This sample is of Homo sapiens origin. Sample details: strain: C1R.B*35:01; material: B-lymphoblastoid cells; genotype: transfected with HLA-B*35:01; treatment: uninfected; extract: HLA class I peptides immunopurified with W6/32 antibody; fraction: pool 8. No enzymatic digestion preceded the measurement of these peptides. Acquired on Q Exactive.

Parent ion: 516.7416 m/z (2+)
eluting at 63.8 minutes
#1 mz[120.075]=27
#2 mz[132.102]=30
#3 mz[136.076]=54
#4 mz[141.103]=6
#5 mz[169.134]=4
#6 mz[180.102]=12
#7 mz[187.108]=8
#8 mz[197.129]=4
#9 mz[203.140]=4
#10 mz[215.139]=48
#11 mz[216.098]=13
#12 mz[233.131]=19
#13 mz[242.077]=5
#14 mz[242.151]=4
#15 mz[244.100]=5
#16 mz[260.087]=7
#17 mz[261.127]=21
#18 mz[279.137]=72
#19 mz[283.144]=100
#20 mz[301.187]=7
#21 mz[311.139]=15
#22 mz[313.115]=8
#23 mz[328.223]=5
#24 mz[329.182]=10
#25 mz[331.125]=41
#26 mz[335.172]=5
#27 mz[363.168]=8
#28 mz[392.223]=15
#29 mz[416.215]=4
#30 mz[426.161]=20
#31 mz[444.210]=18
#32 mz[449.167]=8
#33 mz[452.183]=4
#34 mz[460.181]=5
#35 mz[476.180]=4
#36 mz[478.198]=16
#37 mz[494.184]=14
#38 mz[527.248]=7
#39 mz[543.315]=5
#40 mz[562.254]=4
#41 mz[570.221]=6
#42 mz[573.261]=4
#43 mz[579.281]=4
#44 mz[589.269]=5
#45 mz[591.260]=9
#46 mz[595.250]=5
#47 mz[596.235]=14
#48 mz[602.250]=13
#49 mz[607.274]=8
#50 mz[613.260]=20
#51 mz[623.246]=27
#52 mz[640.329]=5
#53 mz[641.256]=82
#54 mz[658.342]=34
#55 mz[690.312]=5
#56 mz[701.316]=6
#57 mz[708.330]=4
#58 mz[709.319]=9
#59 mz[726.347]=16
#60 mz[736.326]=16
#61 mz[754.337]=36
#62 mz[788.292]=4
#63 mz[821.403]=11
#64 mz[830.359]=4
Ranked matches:
1) FYDSGAIM[+15.9949]L | confident, 99%
Mods: oxidation on M8; Chemical formula: C47H69N9O15S; Monoisotopic mass: 1031.4634 Da; Mass error: +5.1 ppm; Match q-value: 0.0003; Source protein: RUN domain-containing protein 3A (RUNDC3A, Q59EK9); Organism: Homo sapiens; Measured neutral mass: 1031.469 Da
Explained peaks:
132.102 y1+
136.076 imm. Y
215.139 y2-CH4SO+
216.098 internal-SGA
242.077 internal-DSG-H2O
242.151 internal-GAI
260.087 internal-DSG
261.127 y2-H2O+
279.137 y2+
283.144 a2+
311.139 b2+
328.223 y3-CH4SO+
329.182 internal-SGAI
331.125 internal-DSGA
392.223 y3+
426.161 b3+
543.315 y6-CH4SO+
570.221 b5+
613.260 a6+
623.246 b6-H2O+
641.256 b6+
658.342 y7-CH4SO+
726.347 a7+
736.326 b7-H2O+
754.337 b7+
821.403 y8-CH4SO+